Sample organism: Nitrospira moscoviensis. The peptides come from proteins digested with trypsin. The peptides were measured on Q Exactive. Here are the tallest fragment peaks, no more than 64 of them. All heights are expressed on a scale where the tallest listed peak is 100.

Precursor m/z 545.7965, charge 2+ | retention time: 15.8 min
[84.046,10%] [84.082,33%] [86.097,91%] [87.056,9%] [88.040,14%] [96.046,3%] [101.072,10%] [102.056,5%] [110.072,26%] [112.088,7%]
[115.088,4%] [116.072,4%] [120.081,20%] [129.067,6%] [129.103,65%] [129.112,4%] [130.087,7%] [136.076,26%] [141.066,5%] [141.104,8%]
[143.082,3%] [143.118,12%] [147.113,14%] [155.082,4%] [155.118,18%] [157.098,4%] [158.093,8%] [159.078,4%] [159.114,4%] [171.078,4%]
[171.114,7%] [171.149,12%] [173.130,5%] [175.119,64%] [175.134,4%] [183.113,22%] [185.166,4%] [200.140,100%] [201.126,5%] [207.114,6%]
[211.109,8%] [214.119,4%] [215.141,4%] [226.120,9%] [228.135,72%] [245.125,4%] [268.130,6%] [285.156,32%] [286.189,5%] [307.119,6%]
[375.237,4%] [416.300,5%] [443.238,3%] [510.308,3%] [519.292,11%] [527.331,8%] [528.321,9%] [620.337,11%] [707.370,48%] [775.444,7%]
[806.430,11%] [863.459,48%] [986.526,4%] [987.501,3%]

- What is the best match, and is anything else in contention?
  NLGVSTGSLSR (confidence 99%)

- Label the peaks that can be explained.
  86.097 immonium L/I, 87.056 a1, 112.088 immonium R-NH3, 129.103 int. GV-CO, 141.066 int. TG-H2O, 143.118 int. LG-CO, 157.098 int. GV, 158.093 y1-NH3, 159.078 int. TG, 171.114 int. LG, 175.119 y1, 200.140 a2, 211.109 b2-NH3, 228.135 b2, 245.125 y2-NH3, 268.130 b3-NH3, 285.156 b3, 375.237 y3, 519.292 y5, 620.337 y6, 707.370 y7, 863.459 y9

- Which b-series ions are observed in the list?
  b2 and b3.

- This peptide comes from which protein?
  Flagellin (fliC, A0A0K2GCI5), residues 17 to 27.

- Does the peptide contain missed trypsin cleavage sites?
  No, none.